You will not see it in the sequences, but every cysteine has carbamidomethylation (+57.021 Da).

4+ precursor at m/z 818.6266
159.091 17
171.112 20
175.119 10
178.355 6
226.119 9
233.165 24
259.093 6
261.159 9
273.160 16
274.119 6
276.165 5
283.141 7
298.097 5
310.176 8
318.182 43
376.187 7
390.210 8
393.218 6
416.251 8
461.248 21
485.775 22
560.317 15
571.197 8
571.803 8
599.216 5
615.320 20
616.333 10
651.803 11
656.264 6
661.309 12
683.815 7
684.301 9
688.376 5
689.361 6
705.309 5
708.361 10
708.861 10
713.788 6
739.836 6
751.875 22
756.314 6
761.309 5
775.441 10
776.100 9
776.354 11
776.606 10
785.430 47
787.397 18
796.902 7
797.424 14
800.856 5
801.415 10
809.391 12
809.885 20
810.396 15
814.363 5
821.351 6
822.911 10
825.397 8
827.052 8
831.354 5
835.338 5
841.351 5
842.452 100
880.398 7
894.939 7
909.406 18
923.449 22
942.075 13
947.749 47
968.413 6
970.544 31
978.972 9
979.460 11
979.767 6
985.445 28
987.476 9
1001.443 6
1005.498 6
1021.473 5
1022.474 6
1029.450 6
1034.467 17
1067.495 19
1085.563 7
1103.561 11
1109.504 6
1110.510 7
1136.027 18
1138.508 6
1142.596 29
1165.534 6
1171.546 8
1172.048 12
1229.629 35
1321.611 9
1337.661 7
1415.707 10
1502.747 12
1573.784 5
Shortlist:
1. GLFLDSCHAHCQGGSAASWSGDKGPQVANTR | firm, 99%
Modified residues: only the fixed ones; Calculated monoisotopic mass: 3270.4683 Da; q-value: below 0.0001; Order taken from the database: G1-L2, G14-S15
Fragment ions:
mz,ion
842.45,y8
785.43,y7
947.75,y27(3+)
318.18,b3
1229.63,y12
970.54,y9
1142.60,y11
985.45,y28(3+)
233.17,int LF-CO
751.88,y14(2+)
923.45,y19(2+)
485.78,y9(2+)
461.25,y4
615.32,y12(2+)
171.11,b2
1067.50,y21(2+)
909.41,y26(3+)
787.40,y15(2+)
1136.03,y22(2+)
1034.47,y29(3+)
159.09,immonium W
560.32,y5
1172.05,y23(2+) iso1
1502.75,y14
776.35,y29(4+) iso1
776.61,y29(4+) iso2
708.86,y13(2+) iso1
822.91,y16(2+)
1415.71,y13
175.12,y1
708.36,y13(2+)
987.48,y20(2+)
226.12,int PQ
978.97,y20-NH3(2+)
261.16,int LF
776.10,y29(4+)
827.05,y24(3+)
390.21,y3
571.80,y11(2+)
1171.55,y23(2+)
894.94,y18(2+)
1085.56,y10
880.40,y25(3+)
376.19,int FLD
283.14,int GPQ
274.12,int SW
393.22,y7(2+)
1138.51,b10
1001.44,b9
298.10,int CH
814.36,prec-NH3(4+)
1573.78,y15
688.38,y6
276.17,y2
841.35,b16-NH3(2+)

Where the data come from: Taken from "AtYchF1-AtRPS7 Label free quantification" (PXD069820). The sample under study is from Arabidopsis thaliana. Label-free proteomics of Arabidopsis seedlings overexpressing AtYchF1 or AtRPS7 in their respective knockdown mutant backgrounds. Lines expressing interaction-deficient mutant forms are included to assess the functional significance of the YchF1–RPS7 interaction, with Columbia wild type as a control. Total protein from 11-day-old whole seedlings, chloroform-methanol precipitation, urea lysis, DTT/iodoacetamide, overnight tryptic digestion, C18 desalting; label-free LC-MS/MS on an Orbitrap Fusion Lumos. Digestion protease: trypsin. For these measurements the instrument was Orbitrap Fusion Lumos and fragmentation was done by HCD.